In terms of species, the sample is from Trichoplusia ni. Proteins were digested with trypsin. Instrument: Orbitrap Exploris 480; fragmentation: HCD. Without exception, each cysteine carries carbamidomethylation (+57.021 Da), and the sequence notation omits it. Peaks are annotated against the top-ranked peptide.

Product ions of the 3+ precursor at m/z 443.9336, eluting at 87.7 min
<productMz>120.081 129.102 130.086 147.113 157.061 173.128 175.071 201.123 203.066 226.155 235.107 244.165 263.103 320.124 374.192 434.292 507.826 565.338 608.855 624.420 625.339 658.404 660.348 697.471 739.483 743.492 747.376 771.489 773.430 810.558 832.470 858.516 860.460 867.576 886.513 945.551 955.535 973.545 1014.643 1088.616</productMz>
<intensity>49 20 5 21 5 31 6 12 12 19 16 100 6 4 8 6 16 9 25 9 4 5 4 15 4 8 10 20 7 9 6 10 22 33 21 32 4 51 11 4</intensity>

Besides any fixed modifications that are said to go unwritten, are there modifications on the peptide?
Modifications to report: none.

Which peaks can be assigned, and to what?
147.113	y1 +K
244.165	y2 +P
697.471	y6
810.558	y7 +L
867.576	y8 +G
434.292	y8(2+)
1014.643	y9 +F
507.826	y9(2+)
565.338	y10(2+) +D
608.855	y11(2+) +S
201.123	b2 +IS
860.460	b8
973.545	b9 +I
129.102	y1-18
130.086	y1-17
226.155	y2-18
955.535	b9-18
173.128	a2
832.470	a8
945.551	a9
175.071	internal-SD-28
203.066	internal-SD
235.107	internal-DF-28
263.103	internal-DF
320.124	internal-DFG
120.081	imm(F)

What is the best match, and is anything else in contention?
ISDFGLARIIPK [99%]

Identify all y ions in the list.
y1, y2, y6, y7, y8, y9, y10 and y11.